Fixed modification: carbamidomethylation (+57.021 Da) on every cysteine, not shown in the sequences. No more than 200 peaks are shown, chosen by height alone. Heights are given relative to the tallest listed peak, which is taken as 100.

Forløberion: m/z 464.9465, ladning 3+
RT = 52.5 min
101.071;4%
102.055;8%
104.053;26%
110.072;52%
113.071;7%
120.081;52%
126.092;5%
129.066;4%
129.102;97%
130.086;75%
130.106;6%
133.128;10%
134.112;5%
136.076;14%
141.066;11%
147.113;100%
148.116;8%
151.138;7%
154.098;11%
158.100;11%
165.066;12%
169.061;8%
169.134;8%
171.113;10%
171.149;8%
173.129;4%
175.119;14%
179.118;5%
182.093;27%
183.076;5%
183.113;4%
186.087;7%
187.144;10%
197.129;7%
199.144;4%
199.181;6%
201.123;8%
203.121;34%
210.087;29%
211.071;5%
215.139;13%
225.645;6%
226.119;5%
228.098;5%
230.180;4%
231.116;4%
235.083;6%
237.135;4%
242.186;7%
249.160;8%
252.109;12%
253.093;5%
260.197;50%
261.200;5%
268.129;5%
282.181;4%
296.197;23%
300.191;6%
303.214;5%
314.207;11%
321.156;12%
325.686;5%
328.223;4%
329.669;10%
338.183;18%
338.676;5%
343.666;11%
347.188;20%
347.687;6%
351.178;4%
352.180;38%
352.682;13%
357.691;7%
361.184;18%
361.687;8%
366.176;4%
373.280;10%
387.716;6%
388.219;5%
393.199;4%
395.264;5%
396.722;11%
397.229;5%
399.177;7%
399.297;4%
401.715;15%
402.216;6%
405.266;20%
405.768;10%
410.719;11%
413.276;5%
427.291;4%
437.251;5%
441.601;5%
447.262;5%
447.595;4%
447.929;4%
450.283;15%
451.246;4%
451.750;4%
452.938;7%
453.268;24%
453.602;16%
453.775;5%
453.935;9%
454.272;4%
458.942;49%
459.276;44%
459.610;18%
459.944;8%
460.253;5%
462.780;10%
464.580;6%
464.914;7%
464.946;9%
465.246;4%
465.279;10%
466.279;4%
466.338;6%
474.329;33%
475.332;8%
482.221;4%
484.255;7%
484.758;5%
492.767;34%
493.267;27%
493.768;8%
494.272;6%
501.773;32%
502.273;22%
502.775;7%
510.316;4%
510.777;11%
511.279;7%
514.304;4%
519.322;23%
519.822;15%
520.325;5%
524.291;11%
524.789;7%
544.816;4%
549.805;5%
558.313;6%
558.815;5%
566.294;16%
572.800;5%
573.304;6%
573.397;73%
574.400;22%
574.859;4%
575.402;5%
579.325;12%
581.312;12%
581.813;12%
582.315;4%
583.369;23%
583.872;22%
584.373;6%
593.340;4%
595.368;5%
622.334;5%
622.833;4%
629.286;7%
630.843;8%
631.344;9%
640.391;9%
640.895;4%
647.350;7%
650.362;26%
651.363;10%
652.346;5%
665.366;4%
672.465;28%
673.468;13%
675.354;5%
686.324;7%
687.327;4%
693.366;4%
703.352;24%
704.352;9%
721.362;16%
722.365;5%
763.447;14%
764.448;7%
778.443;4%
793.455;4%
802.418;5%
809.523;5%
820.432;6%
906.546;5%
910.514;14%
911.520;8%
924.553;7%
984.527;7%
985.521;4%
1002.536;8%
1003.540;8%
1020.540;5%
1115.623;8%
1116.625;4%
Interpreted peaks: immonium H (110.072) | y1-H2O (129.102) | y1-NH3 (130.086) | y1-H2O+i (130.106) | y1 (147.113) | y1+i (148.116) | int VV-CO (171.149) | int VT-CO (173.129) | int VT-H2O (183.113) | y3(2+) (187.144) | int TI-H2O (197.129) | int VV (199.144) | int VT (201.123) | b2-H2O (210.087) | b2-NH3 (211.071) | int TI (215.139) | b2 (228.098) | int HV (237.135) | y2-H2O (242.186) | int DH (253.093) | y2 (260.197) | y2+i (261.200) | int VVT-H2O (282.181) | int VTI-H2O (296.197) | int VVT (300.191) | int VTI (314.207) | y6-NH3(2+) (328.223) | b3-H2O (338.183) | b6-H2O(2+) (352.180) | b6-H2O(2+)+i (352.682) | b6(2+) (361.184) | b6(2+)+i (361.687) | int LDH (366.176) | y3 (373.280) | b7-H2O(2+) (401.715) | b7-H2O(2+)+i (402.216) | y7(2+) (405.266) | y7(2+)+i (405.768) | b7(2+) (410.719) | int VVTI (413.276) | int VTII (427.291) | int HVVT (437.251) | b8-H2O(2+) (451.246) | b8-H2O(2+)+i (451.750) | y8-H2O(2+) (453.775) | parent-H2O(3+) (458.942) | parent-H2O(3+)+i (459.276) | parent-H2O(3+)+2i (459.610) | parent-H2O(3+)+3i (459.944) | b8(2+) (460.253) | y8(2+) (462.780) | parent(3+) (464.946) | int LDHV (465.246) | parent(3+)+i (465.279) | y4 (474.329) | y4+i (475.332) | int KLDH (494.272) | b9-H2O(2+) (501.773) | b9-H2O(2+)+i (502.273) | b9-H2O(2+)+2i (502.775) | y9-H2O(2+) (510.316) | b9(2+) (510.777) | b9(2+)+i (511.279) | y9(2+) (519.322) | y9(2+)+i (519.822) | y9(2+)+2i (520.325) | b10-H2O(2+) (558.313) | b10-H2O(2+)+i (558.815) | b5-H2O (566.294) | y5 (573.397) | y5+i (574.400) | y10-NH3(2+) (574.859) | y5+2i (575.402) | y10(2+) (583.369) | y10(2+)+i (583.872) | y10(2+)+2i (584.373) | y11(2+) (640.391) | y11(2+)+i (640.895) | y6 (672.465) | y6+i (673.468) | a6 (693.366) | b6-H2O (703.352) | b6-H2O+i (704.352) | b6 (721.362) | b6+i (722.365) | b7-H2O (802.418) | y7 (809.523) | b7 (820.432) | y8-H2O (906.546) | y8 (924.553) | b9-H2O (1002.536) | b9-H2O+i (1003.540) | b9 (1020.540) | b10-H2O (1115.623) | b10-H2O+i (1116.625)
Proposed sequence: [Acetyl]-ANKLDHVVTIIK (99%)
Elemental formula: C63H109N17O18
Explained intensity: 60%
Protein match: Protein arginine N-methyltransferase 1 (PRMT1, Q99873)
Location: 132-143
Taxon: Homo sapiens
Precursor neutral mass: 1391.818 Da

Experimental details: Species of origin: Homo sapiens. Cleavage enzyme: trypsin. Fragmentation: HCD.